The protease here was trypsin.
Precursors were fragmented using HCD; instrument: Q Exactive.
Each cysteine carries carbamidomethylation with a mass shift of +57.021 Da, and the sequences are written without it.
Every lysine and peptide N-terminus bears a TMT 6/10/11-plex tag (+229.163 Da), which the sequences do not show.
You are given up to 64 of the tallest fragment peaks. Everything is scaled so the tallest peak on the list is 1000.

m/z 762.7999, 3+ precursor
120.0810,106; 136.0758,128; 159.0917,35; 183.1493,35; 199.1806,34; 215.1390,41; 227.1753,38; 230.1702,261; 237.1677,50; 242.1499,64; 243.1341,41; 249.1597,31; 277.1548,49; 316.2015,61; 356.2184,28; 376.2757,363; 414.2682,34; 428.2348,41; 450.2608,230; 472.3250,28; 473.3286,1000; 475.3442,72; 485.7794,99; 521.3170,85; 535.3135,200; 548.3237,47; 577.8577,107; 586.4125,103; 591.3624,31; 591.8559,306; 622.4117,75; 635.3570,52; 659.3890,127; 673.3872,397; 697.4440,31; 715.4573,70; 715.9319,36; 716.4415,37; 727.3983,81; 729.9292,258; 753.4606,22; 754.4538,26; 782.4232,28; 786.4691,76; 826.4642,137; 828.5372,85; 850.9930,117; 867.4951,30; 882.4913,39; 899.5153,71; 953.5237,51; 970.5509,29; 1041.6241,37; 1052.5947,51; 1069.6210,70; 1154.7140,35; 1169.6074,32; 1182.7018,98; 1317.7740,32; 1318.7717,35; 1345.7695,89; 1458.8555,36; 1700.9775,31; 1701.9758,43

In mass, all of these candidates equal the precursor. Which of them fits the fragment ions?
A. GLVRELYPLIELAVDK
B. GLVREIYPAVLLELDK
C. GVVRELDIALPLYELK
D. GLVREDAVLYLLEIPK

GLVREDAVLYLLEIPK, option D. b and y ions that find a matching peak: 1 for A, 1 for B, 5 for C and 21 for D.

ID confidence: almost certain
Peak annotations: 473.33: y2, 673.39: b10++, 376.28: y1, 591.86: b9++, 230.17: intact tag, 729.93: b11++, 450.26: b6++, 535.31: b8++, 136.08: immonium Y, 850.99: b13++, 586.41: y3, 485.78: b7++, 1182.70: b9, 1345.77: b10, 828.54: y5, 786.47: b12++, 899.52: b6, 1069.62: b8, 715.46: y4, 1052.59: b8-NH3, 953.52: b7-NH3, 237.17: y2++, 277.15: internal LY, 1701.98: b13 isotope, 243.13: internal LE, 215.14: internal LE-CO, 882.49: b6-NH3, 227.18: internal LL, 1041.62: a8, 1458.86: b11, 1318.77: a10 isotope, 1154.71: a9, 199.18: internal LL-CO, 1317.77: a10, 1700.98: b13, 249.16: internal LY-CO, 697.44: y4-H2O, 970.55: b7, 356.22: internal LLE